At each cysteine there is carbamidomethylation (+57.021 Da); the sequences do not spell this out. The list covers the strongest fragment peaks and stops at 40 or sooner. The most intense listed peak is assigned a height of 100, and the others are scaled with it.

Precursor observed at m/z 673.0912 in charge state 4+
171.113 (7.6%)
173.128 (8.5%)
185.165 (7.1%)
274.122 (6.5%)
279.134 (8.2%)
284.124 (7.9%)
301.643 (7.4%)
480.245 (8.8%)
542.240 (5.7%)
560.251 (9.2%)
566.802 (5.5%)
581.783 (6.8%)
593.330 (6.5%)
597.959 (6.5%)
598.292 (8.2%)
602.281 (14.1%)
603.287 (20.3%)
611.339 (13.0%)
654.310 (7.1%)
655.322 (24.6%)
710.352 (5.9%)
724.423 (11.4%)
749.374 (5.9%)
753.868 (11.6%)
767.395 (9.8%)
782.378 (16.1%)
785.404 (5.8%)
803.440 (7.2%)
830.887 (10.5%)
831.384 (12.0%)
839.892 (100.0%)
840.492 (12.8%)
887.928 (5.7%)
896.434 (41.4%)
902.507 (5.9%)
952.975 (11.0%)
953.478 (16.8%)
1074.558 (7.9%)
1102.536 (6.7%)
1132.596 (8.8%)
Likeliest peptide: SSPADITILLDGSASVGSHNFDTTKR [fairly confident, 90%]
Monoisotopic mass: 2688.3355 Da | Error: +0.1 ppm | Cleavages seen: 7 of 25 | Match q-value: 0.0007 | Protein match: Collagen alpha-1(VI) chain (COL6A1, P12109) | Species: Homo sapiens
Assignments: y10++ (581.783); y13++ (710.352); y14++ (753.868); y15++ (782.378); y16++ (839.892); y17++ (896.434); y17+++ (597.959); y18++ (952.975); b8 (785.404); y16-H2O++ (830.887); y16-NH3++ (831.384); y17-NH3++ (887.928); b7-H2O (654.310); PAD internal (284.124); PADITI internal (611.339); y17+++ M+1 (598.292); y18++ M+1 (953.478)

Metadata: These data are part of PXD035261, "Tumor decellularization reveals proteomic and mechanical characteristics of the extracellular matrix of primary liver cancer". The material is from Homo sapiens. The digest was prepared with trypsin. The fragmentation method was HCD, and the measurements were made on Orbitrap Fusion Lumos.